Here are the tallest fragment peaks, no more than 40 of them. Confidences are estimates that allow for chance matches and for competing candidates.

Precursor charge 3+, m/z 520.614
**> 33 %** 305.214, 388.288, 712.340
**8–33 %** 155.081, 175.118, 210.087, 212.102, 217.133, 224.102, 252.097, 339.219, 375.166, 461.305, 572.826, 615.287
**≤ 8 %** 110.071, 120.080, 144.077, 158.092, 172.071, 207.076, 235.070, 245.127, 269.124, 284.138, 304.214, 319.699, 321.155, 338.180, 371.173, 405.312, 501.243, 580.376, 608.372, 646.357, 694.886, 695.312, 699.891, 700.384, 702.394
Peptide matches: {"NGPFK(+304.21)PNYYR": 0.99}
Formula: C67[13C]7H107N17[15N]2O18 | Calculated monoisotopic mass: 1558.8217 Da | Explained intensity: 66%
What each peak is: 175.12 y1+, 338.18 y2+, 501.24 y3+, 615.29 y4+, 712.34 y5+, 572.83 y6++, 646.36 y7++, 694.89 y8++, 172.07 b2+, 269.12 b3+, 158.09 y1-NH3+, 321.16 y2-NH3+, 695.31 y5-NH3+, 252.10 b3-NH3+, 144.08 a2+, 155.08 int GP, 212.10 int PN, 217.13 int PF-CO, 245.13 int PF, 375.17 int PNY, 580.38 int FK(+304.21), 120.08 immonium F, 305.21 tag ion

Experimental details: Sampled organism(s): Homo sapiens. Experimental condition: run type: fraction series; material: spinal cord tissue; extract: high-pH reversed-phase peptide fraction; fraction: 87. Enzymatic digestion was performed using trypsin. Fragment spectra were generated by HCD and measured on Orbitrap Astral.